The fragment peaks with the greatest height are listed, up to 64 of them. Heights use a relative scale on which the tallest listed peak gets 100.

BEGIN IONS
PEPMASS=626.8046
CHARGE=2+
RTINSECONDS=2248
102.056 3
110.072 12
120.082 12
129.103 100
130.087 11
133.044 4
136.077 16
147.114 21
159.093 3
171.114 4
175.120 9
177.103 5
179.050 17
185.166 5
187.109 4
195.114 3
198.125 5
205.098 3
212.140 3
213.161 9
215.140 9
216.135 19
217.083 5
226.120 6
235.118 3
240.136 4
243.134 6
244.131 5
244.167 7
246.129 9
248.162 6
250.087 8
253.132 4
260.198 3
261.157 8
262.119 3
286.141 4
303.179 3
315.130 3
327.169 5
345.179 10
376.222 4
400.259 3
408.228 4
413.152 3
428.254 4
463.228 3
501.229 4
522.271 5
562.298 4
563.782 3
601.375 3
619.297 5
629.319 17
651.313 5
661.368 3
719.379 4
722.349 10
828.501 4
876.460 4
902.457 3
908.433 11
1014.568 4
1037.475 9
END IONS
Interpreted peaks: 147.114 -> y1, 261.157 -> y2, 408.228 -> y3, 522.271 -> y4, 651.313 -> y5, 722.349 -> y6, 908.433 -> y7, 1037.475 -> y8, 216.135 -> b2, 345.179 -> b3, 129.103 -> y1-H2O, 130.087 -> y1-NH3, 244.131 -> y2-NH3, 198.125 -> b2-H2O, 327.169 -> b3-H2O, 315.130 -> int. AEN, 102.056 -> immonium E, 120.082 -> immonium F, 159.093 -> immonium W
Best match: SKEWAENFNK (prob. 99%)
Modifications: none
Intensity explained: 50%
Bonds covered: 8 of 9
Taxon: Candida albicans

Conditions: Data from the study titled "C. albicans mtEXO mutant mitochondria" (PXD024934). Species: Candida albicans. Sample details: material: isolated mitochondria; extract: FASP trypsin digest. The digest was prepared with trypsin. Acquired on LTQ Orbitrap Elite with HCD.